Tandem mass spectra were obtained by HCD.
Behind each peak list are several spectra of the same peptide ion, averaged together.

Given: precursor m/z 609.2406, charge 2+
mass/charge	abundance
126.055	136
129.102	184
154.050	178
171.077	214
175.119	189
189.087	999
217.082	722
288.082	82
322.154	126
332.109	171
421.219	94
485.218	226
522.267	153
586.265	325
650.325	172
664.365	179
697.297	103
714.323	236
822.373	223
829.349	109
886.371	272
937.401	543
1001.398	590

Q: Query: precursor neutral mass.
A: 1216.467 Da, obtained as 2 × (m/z − 1.00728).

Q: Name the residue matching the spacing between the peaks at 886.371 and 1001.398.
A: The difference is 115.027, which corresponds to aspartate (D), residue mass 115.027.

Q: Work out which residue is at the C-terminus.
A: Arginine, R.

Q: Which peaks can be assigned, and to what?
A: y1+ (175.119); y2+ (322.154); y3+ (485.218); y4+ (586.265); y5+ (714.323); y6+ (829.349); y7+ (886.371); y8+ (1001.398); b2+ (217.082); b3+ (332.109); y3-CH4SO+ (421.219); y4-CH4SO+ (522.267); y5-CH4SO+ (650.325); y5-NH3+ (697.297); y7-CH4SO+ (822.373); y8-CH4SO+ (937.401); a2+ (189.087); int(DGD) (288.082)

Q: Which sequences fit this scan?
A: SEDGDQTYM(ox)R
Estimated confidence: secure

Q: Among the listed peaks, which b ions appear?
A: b2 and b3.